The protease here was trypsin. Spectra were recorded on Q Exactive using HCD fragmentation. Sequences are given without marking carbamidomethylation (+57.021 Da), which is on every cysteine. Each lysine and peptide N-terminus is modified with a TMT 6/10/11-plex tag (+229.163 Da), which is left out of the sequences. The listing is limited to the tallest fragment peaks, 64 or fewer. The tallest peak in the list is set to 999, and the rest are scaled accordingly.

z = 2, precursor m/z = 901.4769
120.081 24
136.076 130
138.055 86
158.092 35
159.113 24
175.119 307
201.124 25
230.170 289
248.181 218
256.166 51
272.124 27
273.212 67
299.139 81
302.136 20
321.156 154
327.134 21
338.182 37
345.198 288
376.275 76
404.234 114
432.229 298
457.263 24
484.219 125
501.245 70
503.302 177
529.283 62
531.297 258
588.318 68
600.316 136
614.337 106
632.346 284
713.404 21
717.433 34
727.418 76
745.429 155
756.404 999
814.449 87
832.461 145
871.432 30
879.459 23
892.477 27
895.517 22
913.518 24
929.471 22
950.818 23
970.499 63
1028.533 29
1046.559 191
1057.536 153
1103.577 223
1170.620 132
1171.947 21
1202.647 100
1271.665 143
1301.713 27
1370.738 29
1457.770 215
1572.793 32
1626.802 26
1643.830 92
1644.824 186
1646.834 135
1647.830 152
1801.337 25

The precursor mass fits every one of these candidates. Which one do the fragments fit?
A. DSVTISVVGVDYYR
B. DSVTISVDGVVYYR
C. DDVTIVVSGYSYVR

Option B: DSVTISVDGVVYYR. Matched b and y ions: 17 for A, 22 for B and 3 for C.

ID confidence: near certain, 99%
Fragment matches: 175.119 y1; 338.182 y2; 501.245 y3; 600.316 y4; 756.404 y6; 871.432 y7; 970.499 y8; 1057.536 y9; 1170.620 y10; 1271.665 y11; 1370.738 y12; 1457.770 y13; 345.198 b1; 432.229 b2; 531.297 b3; 632.346 b4; 745.429 b5; 832.461 b6; 1046.559 b8; 1103.577 b9; 1202.647 b10; 1301.713 b11; 158.092 y1-NH3; 321.156 y2-NH3; 484.219 y3-NH3; 614.337 b4-H2O; 727.418 b5-H2O; 814.449 b6-H2O; 913.518 b7-H2O; 404.234 a2; 503.302 a3; 717.433 a5; 892.477 parent-H2O^2+; 201.124 internal-VT; 256.166 internal-GVV; 272.124 internal-VDG; 299.139 internal-YY-CO; 302.136 internal-SVD; 327.134 internal-YY; 136.076 Y immonium; 230.170 whole tag